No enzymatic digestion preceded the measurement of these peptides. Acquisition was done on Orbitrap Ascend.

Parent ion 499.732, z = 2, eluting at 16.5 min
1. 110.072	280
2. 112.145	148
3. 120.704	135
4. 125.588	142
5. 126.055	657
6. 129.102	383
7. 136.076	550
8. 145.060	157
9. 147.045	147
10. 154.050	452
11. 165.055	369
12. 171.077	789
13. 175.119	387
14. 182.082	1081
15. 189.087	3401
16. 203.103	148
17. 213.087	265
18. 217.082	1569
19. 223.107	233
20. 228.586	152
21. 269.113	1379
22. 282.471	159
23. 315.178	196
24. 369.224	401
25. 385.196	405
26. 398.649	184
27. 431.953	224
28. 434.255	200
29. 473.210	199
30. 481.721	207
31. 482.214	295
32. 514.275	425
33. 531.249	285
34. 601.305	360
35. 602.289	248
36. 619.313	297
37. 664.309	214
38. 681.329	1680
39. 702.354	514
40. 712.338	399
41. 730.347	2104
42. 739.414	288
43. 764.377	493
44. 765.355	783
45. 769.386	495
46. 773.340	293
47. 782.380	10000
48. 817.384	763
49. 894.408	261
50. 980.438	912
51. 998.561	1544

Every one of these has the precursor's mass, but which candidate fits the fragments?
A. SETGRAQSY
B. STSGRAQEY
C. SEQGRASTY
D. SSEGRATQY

(A)
Match counts for b and y ions: 9 for A, 3 for B, 4 for C and 2 for D.

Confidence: near certain, 99%
Marked peaks:
136.08: imm. Y
182.08: y1
189.09: a2
217.08: b2
269.11: y2
315.18: int(TGR)
531.25: b5
602.29: b6
664.31: y6-NH3
681.33: y6
702.35: a7
712.34: b7-H2O
730.35: b7
765.36: y7-NH3
782.38: y7
817.38: b8